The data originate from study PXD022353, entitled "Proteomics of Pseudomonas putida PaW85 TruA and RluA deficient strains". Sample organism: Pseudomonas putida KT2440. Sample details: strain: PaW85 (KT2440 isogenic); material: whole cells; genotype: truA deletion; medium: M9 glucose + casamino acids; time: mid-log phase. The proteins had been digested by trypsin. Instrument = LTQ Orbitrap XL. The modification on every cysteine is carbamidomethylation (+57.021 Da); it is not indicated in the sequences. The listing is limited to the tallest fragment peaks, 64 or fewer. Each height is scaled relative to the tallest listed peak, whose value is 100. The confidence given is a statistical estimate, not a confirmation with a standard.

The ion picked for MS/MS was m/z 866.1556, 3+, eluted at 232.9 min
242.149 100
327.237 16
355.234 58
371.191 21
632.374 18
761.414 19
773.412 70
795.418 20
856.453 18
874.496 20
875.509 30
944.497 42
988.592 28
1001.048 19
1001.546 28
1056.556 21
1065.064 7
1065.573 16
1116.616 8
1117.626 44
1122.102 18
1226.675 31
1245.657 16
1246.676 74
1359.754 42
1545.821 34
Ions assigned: y11 (1226.675) | y14²⁺ +PEH (795.418) | y17²⁺ +ANL (944.497) | y18²⁺ +L (1001.048) | y19²⁺ +Q (1065.064) | b3 +AGL (242.149) | b4 +L (355.234) | y19-NH3²⁺ (1056.556) | a4 (327.237) | y18²⁺ M+1 (1001.546) | y19²⁺ M+1 (1065.573)
First choice: AGLLIQLANLPEHPESVPINMLVK
Confidence in the match: 90%
PTMs: none
Theoretical neutral mass: 2595.4458 Da
Matched intensity: 44%
Bond coverage: 7 of 23
Order not fixed by the main ion series: A1-L3, A8-L10, P11-H13, P14-K24
Likely interfering peptide: AIGELEELLESLKER [z=2] - b4 (371.191) | y5 (632.374) | y6 (761.414) | y7 (874.496) | y9 (1116.616) | y10 (1245.657)